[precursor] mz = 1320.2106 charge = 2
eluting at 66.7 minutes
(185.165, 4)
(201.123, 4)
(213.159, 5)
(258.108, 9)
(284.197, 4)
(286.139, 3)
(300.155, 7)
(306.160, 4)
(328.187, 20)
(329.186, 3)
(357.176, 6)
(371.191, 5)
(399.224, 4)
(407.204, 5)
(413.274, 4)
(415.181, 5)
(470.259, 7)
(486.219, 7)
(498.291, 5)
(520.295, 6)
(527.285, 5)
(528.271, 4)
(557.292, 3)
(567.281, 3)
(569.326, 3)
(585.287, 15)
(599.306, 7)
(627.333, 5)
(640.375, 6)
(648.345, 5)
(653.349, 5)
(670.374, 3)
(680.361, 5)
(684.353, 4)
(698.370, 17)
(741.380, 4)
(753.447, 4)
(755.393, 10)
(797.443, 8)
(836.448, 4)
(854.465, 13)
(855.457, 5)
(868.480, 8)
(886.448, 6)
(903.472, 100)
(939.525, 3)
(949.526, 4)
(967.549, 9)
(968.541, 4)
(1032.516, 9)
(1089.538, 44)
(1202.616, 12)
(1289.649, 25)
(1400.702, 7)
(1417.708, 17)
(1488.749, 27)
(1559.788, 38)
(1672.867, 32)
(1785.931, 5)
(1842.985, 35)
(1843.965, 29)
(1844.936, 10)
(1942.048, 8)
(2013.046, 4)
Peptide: LVDIGEAVGIIAAQSIGEPGTQLTMR
Reliability: 99%
Elemental formula: C114H195N31O38S | Mass error: +2.5 ppm | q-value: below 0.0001 | Residues whose order the peaks leave open: L1-V2, I4-G5, P19-T21, M25-R26
Identified fragments:
- y_2+ +MR, 306.160
- y_3+ +T, 407.204
- y_4+ +L, 520.295
- y_5+ +Q, 648.345
- y_8+ +PGT, 903.472
- y_9+ +E, 1032.516
- y_10+ +G, 1089.538
- y_11+ +I, 1202.616
- y_12+ +S, 1289.649
- y_13+ +Q, 1417.708
- y_14+ +A, 1488.749
- y_15+ +A, 1559.788
- y_16+ +I, 1672.867
- y_17+ +I, 1785.931
- y_18+ +G, 1842.985
- y_19+ +V, 1942.048
- b_2+ +LV, 213.159
- b_3+ +D, 328.187
- b_5+ +IG, 498.291
- b_6+ +E, 627.333
- b_7+ +A, 698.370
- b_8+ +V, 797.443
- b_9+ +G, 854.465
- b_10+ +I, 967.549
- y_8-NH3+, 886.448
- y_13-NH3+, 1400.702
- b_7-H2O+, 680.361
- b_9-H2O+, 836.448
- b_10-H2O+, 949.526
- a_2+, 185.165
- a_7+, 670.374
- internal SI, 201.123
- internal GEA, 258.108
- internal GII, 284.197
- internal DIG, 286.139
- internal IGE, 300.155
- internal GEAV, 357.176
- internal IGEA, 371.191
- internal DIGE, 415.181

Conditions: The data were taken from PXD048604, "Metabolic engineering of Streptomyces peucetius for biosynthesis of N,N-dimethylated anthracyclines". Taxonomy: Streptomyces peucetius subsp. caesius. The industrial Streptomyces peucetius strain G001 was engineered with aclarubicin and rhodomycin pathway genes and a dnrS deletion to produce N,N-dimethylated anthracyclines. Label-free quantitative proteomics of the engineered strain MAG304, grown in E1 medium and harvested after 2, 3 or 4 days, was used to check whether the P450 DoxA is abundant enough. The proteins had been digested by trypsin. Run on Q Exactive HF, fragmented with HCD.